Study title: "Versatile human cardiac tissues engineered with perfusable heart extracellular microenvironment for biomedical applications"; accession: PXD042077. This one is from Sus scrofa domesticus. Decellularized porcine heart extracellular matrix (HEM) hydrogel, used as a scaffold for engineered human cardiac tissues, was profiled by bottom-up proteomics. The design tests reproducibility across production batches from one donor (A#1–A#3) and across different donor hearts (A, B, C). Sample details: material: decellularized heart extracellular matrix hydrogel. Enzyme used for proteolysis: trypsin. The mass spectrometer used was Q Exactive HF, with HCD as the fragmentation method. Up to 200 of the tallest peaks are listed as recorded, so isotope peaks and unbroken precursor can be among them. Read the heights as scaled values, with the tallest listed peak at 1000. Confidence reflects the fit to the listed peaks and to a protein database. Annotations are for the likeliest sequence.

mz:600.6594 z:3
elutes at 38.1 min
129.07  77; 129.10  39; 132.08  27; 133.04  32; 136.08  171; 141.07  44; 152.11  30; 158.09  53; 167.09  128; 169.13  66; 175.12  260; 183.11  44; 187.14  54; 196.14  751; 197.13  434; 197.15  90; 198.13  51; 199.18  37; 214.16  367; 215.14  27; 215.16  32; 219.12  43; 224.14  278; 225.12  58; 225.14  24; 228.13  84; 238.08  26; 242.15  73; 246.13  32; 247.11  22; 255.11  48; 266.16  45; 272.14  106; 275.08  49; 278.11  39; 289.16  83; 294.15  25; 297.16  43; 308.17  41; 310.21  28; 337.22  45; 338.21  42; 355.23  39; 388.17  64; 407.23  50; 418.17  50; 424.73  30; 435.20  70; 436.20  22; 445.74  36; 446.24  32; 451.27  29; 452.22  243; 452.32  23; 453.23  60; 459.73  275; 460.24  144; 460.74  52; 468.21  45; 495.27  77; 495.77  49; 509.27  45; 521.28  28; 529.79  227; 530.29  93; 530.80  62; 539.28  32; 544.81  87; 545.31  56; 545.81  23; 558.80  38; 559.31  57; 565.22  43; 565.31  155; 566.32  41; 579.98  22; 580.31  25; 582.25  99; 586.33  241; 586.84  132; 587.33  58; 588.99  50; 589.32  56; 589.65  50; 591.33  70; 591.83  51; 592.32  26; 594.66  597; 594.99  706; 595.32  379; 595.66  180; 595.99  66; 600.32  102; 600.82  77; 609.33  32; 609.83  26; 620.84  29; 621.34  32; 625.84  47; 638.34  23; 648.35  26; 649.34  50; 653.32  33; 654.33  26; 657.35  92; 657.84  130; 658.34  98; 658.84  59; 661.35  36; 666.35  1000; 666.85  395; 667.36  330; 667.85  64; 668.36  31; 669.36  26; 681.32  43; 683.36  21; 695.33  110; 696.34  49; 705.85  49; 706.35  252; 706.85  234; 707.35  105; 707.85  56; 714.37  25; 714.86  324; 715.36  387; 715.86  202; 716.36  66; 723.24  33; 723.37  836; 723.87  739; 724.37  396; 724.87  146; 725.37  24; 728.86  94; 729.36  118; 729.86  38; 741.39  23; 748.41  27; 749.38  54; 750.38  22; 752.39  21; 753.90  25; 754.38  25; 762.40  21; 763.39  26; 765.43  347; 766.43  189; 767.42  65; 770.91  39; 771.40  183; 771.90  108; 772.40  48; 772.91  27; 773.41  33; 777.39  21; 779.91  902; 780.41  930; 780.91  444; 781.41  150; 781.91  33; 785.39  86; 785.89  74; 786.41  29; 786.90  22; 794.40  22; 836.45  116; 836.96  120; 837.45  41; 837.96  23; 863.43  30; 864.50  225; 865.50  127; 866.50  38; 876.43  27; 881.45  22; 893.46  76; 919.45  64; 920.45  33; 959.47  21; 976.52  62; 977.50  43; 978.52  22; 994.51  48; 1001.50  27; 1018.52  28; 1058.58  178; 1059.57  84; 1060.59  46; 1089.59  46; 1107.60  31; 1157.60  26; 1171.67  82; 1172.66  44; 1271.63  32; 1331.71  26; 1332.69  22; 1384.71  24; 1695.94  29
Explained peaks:
* 175.12 = y1 +R
* 289.16 = y2 +N
* 452.22 = y3 +Y
* 565.31 = y4 +L
* 666.35 = y5 +T
* 765.43 = y6 +V
* 864.50 = y7 +V
* 1058.58 = y8 +H[Carbamidomethyl]
* 529.79 = y8(2+)
* 1171.67 = y9 +L
* 586.33 = y9(2+)
* 723.37 = y11(2+) +NC[Carbamidomethyl]
* 779.91 = y12(2+) +L
* 836.45 = y13(2+) +L
* 242.15 = b2 +QL
* 355.23 = b3 +L
* 158.09 = y1-NH3
* 272.14 = y2-NH3
* 435.20 = y3-NH3
* 648.35 = y5-H2O
* 649.34 = y5-NH3
* 521.28 = y8-NH3(2+)
* 657.35 = y10-H2O(2+)
* 657.84 = y10-NH3(2+)
* 714.37 = y11-H2O(2+)
* 714.86 = y11-NH3(2+)
* 770.91 = y12-H2O(2+)
* 771.40 = y12-NH3(2+)
* 224.14 = b2-H2O
* 225.12 = b2-NH3
* 337.22 = b3-H2O
* 338.21 = b3-NH3
* 451.27 = b4-H2O
* 919.45 = b7-NH3
* 459.73 = b7-H2O(2+)
* 1018.52 = b8-NH3
* 509.27 = b8-H2O(2+)
* 558.80 = b9-H2O(2+)
* 609.33 = b10-H2O(2+)
* 214.16 = a2
* 594.66 = precursor-H2O(3+)
* 187.14 = TL-CO internal
* 197.13 = TL-H2O internal
* 215.14 = TL internal
* 228.13 = LN internal
* 275.08 = NC[Carbamidomethyl] internal
* 278.11 = YN internal
* 308.17 = LH[Carbamidomethyl] internal
* 388.17 = LNC[Carbamidomethyl] internal
* 468.21 = C[Carbamidomethyl]LH[Carbamidomethyl] internal
* 582.25 = NC[Carbamidomethyl]LH[Carbamidomethyl] internal
* 133.04 = C(cam) immonium
* 136.08 = Y immonium
* 198.13 = TL-H2O internal 13C
* 215.16 = a2 13C
* 225.14 = b2-H2O 13C
* 436.20 = y3-NH3 13C
* 453.23 = y3 13C
* 460.24 = b7-H2O(2+) 13C
* 460.74 = b7-H2O(2+) 13C2
* 530.29 = y8(2+) 13C
* 530.80 = y8(2+) 13C2
* 566.32 = y4 13C
* 586.84 = y9(2+) 13C
* 587.33 = y9(2+) 13C2
* 594.99 = precursor-H2O(3+) 13C
* 595.32 = precursor-H2O(3+) 13C2
* 595.66 = precursor-H2O(3+) 13C3
* 609.83 = b10-H2O(2+) 13C
* 658.34 = y10-NH3(2+) 13C
* 658.84 = y10-NH3(2+) 13C2
* 667.36 = y5 13C
* 668.36 = y5 13C2
* 715.36 = y11-NH3(2+) 13C
* 715.86 = y11-NH3(2+) 13C2
* 716.36 = y11-NH3(2+) 13C3
* 723.87 = y11(2+) 13C
* 724.37 = y11(2+) 13C2
* 724.87 = y11(2+) 13C3
* 766.43 = y6 13C
* 767.42 = y6 13C2
* 771.90 = y12-NH3(2+) 13C
* 772.40 = y12-NH3(2+) 13C2
* 772.91 = y12-NH3(2+) 13C3
* 780.41 = y12(2+) 13C
* 780.91 = y12(2+) 13C2
* 781.41 = y12(2+) 13C3
* 836.96 = y13(2+) 13C
* 837.45 = y13(2+) 13C2
* 837.96 = y13(2+) 13C3
* 865.50 = y7 13C
* 866.50 = y7 13C2
* 920.45 = b7-NH3 13C
* 1059.57 = y8 13C
* 1060.59 = y8 13C2
Likeliest peptide: QLLNC[Carbamidomethyl]LH[Carbamidomethyl]VVTLYNR
How sure: 0.90
Molecular formula: C79H130N24O22S; Error: +2.9 ppm; Explained intensity: 73%; Bonds covered: 12 of 13; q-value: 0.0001; Order not shown by the fragments: N4-C5